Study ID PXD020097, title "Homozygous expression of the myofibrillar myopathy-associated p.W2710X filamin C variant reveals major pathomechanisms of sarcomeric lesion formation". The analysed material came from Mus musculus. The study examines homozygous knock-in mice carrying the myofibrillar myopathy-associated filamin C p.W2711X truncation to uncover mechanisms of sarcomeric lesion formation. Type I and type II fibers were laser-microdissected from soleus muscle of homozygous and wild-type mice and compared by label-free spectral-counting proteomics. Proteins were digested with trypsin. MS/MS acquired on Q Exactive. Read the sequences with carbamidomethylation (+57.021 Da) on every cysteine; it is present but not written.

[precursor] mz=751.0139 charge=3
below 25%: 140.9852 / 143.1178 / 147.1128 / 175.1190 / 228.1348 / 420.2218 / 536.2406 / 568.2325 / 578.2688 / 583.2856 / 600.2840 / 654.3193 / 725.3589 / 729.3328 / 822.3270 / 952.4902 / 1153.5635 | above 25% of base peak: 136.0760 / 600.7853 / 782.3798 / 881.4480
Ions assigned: y1+ +R 175.1190; y4+ +SSA 420.2218; y5+ +Y 583.2856; y6+ +A 654.3193; y7+ +A 725.3589; y8+ +G 782.3798; y9+ +V 881.4480; y10+ +A 952.4902; y12+ +SN 1153.5635; b8+ 822.3270; int AVG 228.1348; imm Y 136.0760
Leading candidate: EDSGQYAAYISNAVGAAYSSAR
Estimated confidence: probable
Also possible: none found
Modifications: none
Elemental formula: C96H143N27O36
Monoisotopic mass: 2250.0189 Da
Backbone bonds with an ion: 10 of 21
Protein's organism: Mus musculus
Precursor neutral mass: 2250.020 Da
Order not fixed by the main ion series: E1-A8, Y9-I10, S11-N12, S19-A21